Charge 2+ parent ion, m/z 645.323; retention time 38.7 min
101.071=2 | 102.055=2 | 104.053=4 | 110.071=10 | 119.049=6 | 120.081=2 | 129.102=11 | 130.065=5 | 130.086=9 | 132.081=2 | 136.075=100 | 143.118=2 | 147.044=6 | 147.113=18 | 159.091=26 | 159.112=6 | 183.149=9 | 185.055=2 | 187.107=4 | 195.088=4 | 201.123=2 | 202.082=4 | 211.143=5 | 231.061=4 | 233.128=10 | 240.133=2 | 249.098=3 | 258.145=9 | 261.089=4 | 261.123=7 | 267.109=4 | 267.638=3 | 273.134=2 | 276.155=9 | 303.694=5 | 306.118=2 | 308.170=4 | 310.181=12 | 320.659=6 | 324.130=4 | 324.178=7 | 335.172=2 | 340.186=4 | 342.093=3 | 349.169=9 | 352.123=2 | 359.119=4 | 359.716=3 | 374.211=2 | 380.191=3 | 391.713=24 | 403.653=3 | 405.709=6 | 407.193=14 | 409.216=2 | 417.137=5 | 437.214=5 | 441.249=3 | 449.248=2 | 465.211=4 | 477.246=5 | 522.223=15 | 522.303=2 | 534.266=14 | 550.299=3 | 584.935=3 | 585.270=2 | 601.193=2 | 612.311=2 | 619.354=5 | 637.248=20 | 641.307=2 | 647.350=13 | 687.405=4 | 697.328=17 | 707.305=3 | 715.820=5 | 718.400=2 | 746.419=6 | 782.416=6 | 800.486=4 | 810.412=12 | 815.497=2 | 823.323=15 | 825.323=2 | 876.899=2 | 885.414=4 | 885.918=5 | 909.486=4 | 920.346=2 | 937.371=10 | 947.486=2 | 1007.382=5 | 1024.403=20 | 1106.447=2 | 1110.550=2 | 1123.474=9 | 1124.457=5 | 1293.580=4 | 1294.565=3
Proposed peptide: DDQMIEVAAGLK 0.90
Mods: none | Share of listed intensity explained: 9% | Cleavages seen: 5 of 11 | Observed mass: 1288.631 Da | Order taken from the database: E6-L11
Peak labels:
  101.07 immonium Q
  102.06 immonium E
  104.05 immonium M
  129.10 y1-H2O
  130.09 y1-NH3
  147.11 y1
  231.06 b2
  342.09 b3-NH3
  359.12 b3
  687.41 y7
  800.49 y8
Likely interfering peptide: YPIEHGIVSNWDDMEK, 3+, precursor 644.96. Ions: b2 261.12, y2 276.16, y3 407.19, y4 522.22, y5 637.25, b6 697.33, b7 810.41, y6 823.32, b8 909.49, y7 937.37, y8 1024.40, b10 1110.55, y9 1123.47, y11 1293.58

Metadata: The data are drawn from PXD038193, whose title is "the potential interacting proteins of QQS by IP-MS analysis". Species: Arabidopsis thaliana. Proteins were subjected to digestion with trypsin. Instrument: LTQ; fragmentation: HCD.